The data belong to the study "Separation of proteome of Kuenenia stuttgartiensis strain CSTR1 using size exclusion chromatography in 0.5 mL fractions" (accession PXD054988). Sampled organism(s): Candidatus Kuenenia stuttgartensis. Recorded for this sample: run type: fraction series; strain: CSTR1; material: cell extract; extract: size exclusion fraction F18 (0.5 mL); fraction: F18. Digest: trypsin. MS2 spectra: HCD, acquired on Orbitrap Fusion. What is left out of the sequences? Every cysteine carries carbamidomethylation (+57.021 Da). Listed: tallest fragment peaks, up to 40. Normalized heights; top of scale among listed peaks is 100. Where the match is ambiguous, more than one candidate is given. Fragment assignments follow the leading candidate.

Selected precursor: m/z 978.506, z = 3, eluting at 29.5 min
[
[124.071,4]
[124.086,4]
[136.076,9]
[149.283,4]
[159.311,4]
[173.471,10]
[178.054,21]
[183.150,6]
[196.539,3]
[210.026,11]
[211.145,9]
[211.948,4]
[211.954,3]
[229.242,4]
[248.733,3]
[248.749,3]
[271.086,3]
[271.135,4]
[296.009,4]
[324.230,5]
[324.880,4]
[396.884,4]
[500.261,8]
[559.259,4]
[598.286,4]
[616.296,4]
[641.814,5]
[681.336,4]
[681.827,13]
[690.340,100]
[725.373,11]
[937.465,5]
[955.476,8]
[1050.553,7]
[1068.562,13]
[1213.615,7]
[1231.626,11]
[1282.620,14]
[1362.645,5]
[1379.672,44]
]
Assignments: 690.340 y13^2+ | 1379.672 y13 | 1282.620 y12 | 681.827 y13-NH3^2+ | 1068.562 b10 | 725.373 y6 | 1231.626 b11 | 211.145 int(PI) | 136.076 immonium Y | 955.476 b9 | 500.261 y4 | 1050.553 b10-H2O | 1213.615 b11-H2O | 183.150 int(PI-CO) | 641.814 y12^2+ | 937.465 b9-H2O | 1362.645 y13-NH3 | 324.230 int(PIL) | 598.286 b6-H2O | 681.336 y13-H2O^2+ | 616.296 b6
Best hit: TLTGDQPELIYPILPPSSANTPQPNRN
Match confidence: very likely
Modified residues: none
Chemical formula: C129H205N35O43
Calculated monoisotopic mass: 2932.4931 Da
Cleavages seen: 8 of 26
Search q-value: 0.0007
Species: Kuenenia stuttgartiensis
Observed mass: 2932.496 Da